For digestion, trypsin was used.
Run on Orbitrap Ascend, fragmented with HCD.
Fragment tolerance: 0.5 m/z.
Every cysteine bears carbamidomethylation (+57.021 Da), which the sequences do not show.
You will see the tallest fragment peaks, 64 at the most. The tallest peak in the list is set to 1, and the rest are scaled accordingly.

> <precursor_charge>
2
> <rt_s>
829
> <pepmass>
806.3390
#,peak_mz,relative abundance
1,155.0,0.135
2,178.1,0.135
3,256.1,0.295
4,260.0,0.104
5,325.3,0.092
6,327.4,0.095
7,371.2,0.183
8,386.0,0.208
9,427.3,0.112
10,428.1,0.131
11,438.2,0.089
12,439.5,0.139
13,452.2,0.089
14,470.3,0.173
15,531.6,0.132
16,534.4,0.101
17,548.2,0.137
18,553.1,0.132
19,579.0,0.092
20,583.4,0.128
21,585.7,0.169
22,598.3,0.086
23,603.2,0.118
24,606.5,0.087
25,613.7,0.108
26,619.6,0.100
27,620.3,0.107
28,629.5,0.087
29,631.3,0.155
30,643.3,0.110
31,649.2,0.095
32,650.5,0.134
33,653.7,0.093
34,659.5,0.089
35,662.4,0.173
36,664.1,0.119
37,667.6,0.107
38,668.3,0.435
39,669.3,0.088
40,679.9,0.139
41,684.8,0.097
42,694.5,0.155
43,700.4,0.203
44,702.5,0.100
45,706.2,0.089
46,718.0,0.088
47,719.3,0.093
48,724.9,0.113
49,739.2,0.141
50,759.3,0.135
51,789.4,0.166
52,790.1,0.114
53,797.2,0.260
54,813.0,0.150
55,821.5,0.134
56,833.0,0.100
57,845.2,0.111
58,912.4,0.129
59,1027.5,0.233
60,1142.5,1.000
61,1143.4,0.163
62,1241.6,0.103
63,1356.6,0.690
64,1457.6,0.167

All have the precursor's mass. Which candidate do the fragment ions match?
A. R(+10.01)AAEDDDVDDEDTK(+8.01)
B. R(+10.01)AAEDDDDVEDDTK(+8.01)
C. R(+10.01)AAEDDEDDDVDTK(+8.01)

Candidate C. The number of matched b and y ions is 9 for A, 9 for B and 16 for C.

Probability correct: 0.99
Fragment assignments: 1142.5 b10; 1356.6 b12; 668.3 b6; 256.1 y2; 1027.5 b9; 700.4 y6; 371.2 y3; 470.3 y4; 1457.6 b13; 1143.4 b10+i; 155.0 y1; 553.1 b5; 912.4 b8; 1241.6 b11; 438.2 b4; 669.3 b6+i